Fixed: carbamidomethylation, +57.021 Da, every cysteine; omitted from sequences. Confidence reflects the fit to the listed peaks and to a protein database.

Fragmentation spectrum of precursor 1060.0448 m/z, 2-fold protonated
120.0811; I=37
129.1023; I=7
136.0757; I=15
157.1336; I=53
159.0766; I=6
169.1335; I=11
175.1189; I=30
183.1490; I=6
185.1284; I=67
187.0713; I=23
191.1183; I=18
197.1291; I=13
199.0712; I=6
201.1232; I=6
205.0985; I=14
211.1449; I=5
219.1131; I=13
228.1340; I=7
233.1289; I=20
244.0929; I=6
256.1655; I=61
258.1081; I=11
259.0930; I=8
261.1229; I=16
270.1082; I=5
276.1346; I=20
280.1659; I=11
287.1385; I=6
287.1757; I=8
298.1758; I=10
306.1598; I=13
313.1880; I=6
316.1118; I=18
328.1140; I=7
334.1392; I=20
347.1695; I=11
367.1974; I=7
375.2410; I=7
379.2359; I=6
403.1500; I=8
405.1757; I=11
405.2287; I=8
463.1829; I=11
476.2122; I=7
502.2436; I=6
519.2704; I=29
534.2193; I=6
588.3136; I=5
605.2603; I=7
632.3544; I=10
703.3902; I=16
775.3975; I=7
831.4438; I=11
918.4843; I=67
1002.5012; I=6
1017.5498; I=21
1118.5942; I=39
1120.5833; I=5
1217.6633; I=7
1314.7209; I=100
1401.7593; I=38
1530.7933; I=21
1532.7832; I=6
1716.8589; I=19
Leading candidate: AIAFGEESPVTVSQAINVMR - 99%
Mods: none
Calculated mass: 2118.0779 Da
Precursor error: -1.4 ppm
Backbone bonds with an ion: 17 of 19
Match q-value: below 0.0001
Source protein: Oxidoreductase (PMI1302, B4EVZ3)
Protein positions: 311-330
Peak labels:
ion	m/z
imm(F)	120.08
a2	157.13
int(GE-CO)	159.08
int(PV-CO)	169.13
y1	175.12
b2	185.13
int(GE)	187.07
int(AF-CO)	191.12
int(PV)	197.13
int(VT)	201.12
int(FG)	205.10
int(AF)	219.11
int(IN)	228.13
b3	256.17
int(EE)	259.09
int(AFG)	276.13
int(PVT-H2O)	280.17
int(PVT)	298.18
y2	306.16
int(QAI)	313.19
int(GEE)	316.11
int(FGE)	334.14
int(AFGE)	405.18
y3	405.23
int(FGEE)	463.18
y4-NH3	502.24
y4	519.27
y5	632.35
y6	703.39
y7	831.44
y8	918.48
y9	1017.55
y10	1118.59
y11	1217.66
y12	1314.72
y13	1401.76
y14	1530.79
y16	1716.86

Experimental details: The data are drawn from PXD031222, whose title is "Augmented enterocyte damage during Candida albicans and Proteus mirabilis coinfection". Species in the dataset: Candida albicans and Proteus mirabilis HI4320. Recorded for this sample: strain: HI4320; medium: KBM cell culture medium; treatment: none (unconditioned medium); time: 5 h. The protein sample was treated with trypsin for digestion. Instrument: Q Exactive HF.